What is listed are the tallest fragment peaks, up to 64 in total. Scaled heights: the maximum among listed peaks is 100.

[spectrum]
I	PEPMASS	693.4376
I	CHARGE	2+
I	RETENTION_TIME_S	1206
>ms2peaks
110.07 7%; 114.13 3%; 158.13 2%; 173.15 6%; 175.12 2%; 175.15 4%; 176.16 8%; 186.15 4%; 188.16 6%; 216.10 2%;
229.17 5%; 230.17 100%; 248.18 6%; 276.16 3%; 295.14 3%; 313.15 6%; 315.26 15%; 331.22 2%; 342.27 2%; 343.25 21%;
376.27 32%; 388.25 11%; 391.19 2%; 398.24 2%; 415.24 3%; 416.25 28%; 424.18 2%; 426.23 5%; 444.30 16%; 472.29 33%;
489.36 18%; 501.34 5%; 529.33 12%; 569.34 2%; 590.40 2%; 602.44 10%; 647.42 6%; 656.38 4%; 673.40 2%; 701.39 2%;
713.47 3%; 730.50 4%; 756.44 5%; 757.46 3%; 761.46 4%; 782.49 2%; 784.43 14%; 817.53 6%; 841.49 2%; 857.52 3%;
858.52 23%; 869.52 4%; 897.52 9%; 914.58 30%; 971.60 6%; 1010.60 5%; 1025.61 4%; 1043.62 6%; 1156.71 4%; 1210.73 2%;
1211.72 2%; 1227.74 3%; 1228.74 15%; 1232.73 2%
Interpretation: (+229.16)-LEPSQLLK(+229.16) 99%
Modifications: a TMT 6/10/11-plex tag on the N-terminus and a TMT 6/10/11-plex tag on K8 | Chemical formula: C58[13C]8H114N12[15N]2O17 | Calculated mass: 1384.8695 Da | Error: -6.4 ppm | Explained intensity: 63% | Cleavages seen: 7 of 7 | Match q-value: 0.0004 | Precursor neutral mass: 1384.861 Da
Interpreted peaks:
ion	m/z
y(1) +K(+229.16)	376.27
y(2) +L	489.36
y(3) +L	602.44
y(4) +Q	730.50
y(5) +S	817.53
y(6) +P	914.58
y(7) +E	1043.62
b(1) +(+229.16)-L	343.25
b(2) +E	472.29
b(3) +P	569.34
b(4) +S	656.38
b(5) +Q	784.43
b(6) +L	897.52
b(7) +L	1010.60
y(4)-NH3	713.47
y(7)-H2O	1025.61
a(1)	315.26
a(2)	444.30
a(5)	756.44
a(6)	869.52
int SQ	216.10
int PSQ-H2O	295.14
int PSQ	313.15
int PSQL	426.23
whole tag	230.17

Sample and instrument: Digested with trypsin. How were the ions fragmented? By HCD.